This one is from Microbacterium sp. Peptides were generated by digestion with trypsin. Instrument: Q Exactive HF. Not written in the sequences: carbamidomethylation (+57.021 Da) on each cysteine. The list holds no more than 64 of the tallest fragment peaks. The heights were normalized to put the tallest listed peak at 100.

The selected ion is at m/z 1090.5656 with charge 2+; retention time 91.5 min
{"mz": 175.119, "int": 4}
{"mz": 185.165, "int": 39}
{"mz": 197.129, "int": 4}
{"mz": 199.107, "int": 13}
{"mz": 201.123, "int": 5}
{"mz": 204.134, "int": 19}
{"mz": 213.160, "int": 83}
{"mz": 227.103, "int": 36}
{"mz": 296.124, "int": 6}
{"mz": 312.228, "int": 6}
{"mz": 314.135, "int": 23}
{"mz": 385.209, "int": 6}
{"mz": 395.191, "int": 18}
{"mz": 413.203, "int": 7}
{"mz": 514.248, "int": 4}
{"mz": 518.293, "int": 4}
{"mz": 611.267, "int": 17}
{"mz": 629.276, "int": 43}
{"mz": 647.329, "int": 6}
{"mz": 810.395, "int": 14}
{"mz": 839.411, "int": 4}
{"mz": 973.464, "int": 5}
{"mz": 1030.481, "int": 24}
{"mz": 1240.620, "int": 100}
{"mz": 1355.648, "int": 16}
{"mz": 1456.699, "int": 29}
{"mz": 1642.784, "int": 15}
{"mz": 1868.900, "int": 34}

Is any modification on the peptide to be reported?
No, none.

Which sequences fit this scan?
{"IVVPESVTDPLGYYETNVGK": "99%"}

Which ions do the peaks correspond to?
1240.620 is y11, 213.160 is b2, 629.276 is int(PESVTD), 185.165 is a2, 227.103 is int(PE), 1868.900 is y17, 1456.699 is y13, 1030.481 is y9, 314.135 is int(PES), 204.134 is y2, 1355.648 is y12, 1642.784 is y15, 810.395 is y7, 199.107 is int(PE-28), 413.203 is int(VPES), 312.228 is b3, 296.124 is int(PES-18), 647.329 is y6, 201.123 is int(VT), 973.464 is y8, 518.293 is y5, 514.248 is int(PESVT), 197.129 is int(VP)

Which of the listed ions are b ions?
b2 and b3.

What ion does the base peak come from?
m/z 1240.620: y11, the last 11 residues (PLGYYETNVGK), charge 1+.

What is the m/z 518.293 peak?
The peak at m/z 518.293 is y5: the last 5 residues (TNVGK), charge 1+.